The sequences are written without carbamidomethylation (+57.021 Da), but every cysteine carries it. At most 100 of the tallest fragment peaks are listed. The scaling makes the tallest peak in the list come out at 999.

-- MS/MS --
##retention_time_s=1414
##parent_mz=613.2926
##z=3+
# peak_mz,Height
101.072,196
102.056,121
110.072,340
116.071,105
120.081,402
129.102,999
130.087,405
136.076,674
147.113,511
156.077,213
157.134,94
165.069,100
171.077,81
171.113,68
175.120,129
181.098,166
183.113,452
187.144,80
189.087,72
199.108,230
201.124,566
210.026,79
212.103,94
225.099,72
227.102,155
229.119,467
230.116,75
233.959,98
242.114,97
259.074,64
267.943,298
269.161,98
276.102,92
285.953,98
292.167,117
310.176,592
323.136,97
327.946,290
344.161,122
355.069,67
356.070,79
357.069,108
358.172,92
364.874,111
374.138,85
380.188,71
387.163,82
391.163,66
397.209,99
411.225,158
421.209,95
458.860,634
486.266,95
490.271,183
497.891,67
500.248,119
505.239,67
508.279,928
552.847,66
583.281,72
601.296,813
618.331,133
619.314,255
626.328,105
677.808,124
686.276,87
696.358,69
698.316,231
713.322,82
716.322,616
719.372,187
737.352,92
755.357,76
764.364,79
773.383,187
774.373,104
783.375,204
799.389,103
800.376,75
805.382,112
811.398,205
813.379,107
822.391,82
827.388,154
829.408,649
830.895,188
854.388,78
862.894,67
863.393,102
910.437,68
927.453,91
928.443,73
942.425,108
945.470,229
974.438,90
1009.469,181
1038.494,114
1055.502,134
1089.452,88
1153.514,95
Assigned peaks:
y1 147.113
y2 310.176
y3 411.225
y4 508.279
y6 783.375
y8 1009.469
y8(2+) 505.239
y11(2+) 698.316
y13(2+) 805.382
y14(2+) 862.894
b2 229.119
b7 829.408
b9 1055.502
y1-H2O 129.102
y1-NH3 130.087
y2-H2O 292.167
y4-H2O 490.271
y5-H2O 618.331
y5-NH3 619.314
y6-CH4SO 719.372
y8-CH4SO 945.470
y13-CH4SO(2+) 773.383
y14-CH4SO(2+) 830.895
y14-NH3(2+) 854.388
b7-H2O 811.398
a2 201.124
int(PEM(ox)) 374.138
int(RDD) 387.163
int(DTLR) 486.266
int(LRDD) 500.248
imm(Q) 101.072
imm(E) 102.056
imm(Y) 136.076
y14(2+) 13C 863.393
Best match: LDTLRDDPEM(ox)QPTYK (near certain)
Monoisotopic mass: 1836.8564 Da | Intensity explained: 50% | Cleavages seen: 9 of 14 | Protein: Radial spoke head protein 6 homolog A (RSPH6A, Q9H0K4) | Position in protein: 256-270 | Measured neutral mass: 1836.856 Da | Order not shown by the fragments: T3-L4, R5-D7, P8-E9, M10-Q11

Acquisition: Taxon: Homo sapiens. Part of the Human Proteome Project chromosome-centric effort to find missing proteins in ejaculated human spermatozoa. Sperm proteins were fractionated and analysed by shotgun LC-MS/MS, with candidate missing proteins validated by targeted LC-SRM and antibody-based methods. Conditions of this sample: material: ejaculated spermatozoa. The digestion used trypsin. Fragmentation = HCD.